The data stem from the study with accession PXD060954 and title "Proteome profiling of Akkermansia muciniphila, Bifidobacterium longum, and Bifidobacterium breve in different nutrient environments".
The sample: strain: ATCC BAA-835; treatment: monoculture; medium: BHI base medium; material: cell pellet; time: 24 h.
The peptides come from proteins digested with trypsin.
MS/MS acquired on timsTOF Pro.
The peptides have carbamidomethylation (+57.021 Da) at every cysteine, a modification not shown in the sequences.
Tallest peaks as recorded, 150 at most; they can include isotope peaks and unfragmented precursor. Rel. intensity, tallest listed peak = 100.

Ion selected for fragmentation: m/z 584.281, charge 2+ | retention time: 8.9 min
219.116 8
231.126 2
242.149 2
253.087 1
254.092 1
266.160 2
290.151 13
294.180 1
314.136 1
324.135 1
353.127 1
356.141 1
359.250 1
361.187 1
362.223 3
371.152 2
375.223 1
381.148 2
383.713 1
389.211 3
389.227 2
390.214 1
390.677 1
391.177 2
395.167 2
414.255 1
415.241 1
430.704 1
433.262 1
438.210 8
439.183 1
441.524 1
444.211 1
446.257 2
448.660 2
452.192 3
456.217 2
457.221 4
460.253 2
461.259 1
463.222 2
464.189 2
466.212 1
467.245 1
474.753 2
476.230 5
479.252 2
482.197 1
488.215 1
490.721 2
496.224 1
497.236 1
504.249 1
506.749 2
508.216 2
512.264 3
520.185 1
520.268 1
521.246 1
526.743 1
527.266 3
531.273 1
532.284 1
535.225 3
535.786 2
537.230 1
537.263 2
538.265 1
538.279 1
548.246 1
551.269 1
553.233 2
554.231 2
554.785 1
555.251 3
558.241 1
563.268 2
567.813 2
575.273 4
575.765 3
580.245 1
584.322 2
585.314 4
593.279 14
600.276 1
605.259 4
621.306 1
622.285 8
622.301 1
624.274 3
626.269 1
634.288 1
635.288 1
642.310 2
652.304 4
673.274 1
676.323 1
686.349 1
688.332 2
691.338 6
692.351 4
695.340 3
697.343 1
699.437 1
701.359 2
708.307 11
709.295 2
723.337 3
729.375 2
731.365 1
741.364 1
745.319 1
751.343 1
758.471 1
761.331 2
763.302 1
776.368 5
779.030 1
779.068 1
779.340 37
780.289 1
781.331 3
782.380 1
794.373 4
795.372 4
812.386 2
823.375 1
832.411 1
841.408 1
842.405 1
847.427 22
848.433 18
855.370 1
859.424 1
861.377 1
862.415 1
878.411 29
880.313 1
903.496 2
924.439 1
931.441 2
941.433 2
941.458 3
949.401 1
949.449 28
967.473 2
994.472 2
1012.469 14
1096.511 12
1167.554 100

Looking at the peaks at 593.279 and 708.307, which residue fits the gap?
The interval measures 115.028 and matches aspartate (D), residue mass 115.027.

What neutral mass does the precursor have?
In daltons, 1166.547, from (m/z − 1.00728) × 2.

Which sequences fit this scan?
AFAVADHQTAH
Assignment confidence: firm, 99%

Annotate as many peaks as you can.
1167.554 [parent], 779.340 [y7], 878.411 [y8], 949.449 [y9], 593.279 [y5], 1012.469 [b10], 290.151 [b3], 1096.511 [y10], 708.307 [y6], 219.116 [b2], 438.210 [y4-H2O], 575.273 [b6], 575.765 [parent-NH3^2+], 452.192 [int. ADHQ], 389.211 [b4], 941.458 [b9], 456.217 [y4], 460.253 [b5], 994.472 [b10-H2O], 931.441 [y9-H2O], 242.149 [int. AVA], 506.749 [b10^2+], 761.331 [y7-H2O], 390.214 [b4 isotope], 430.704 [y8-H2O^2+], 861.377 [y8-NH3], 823.375 [b8-NH3], 461.259 [b5 isotope], 924.439 [b9-NH3], 482.197 [int. DHQT]

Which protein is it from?
Type I phosphodiesterase/nucleotide pyrophosphatase (Amuc_0396, B2UNC3), residues 295 to 305.

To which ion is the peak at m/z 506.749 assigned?
m/z 506.749 is due to b10^2+, that is, the first 10 residues (AFAVADHQTA), charge 2+.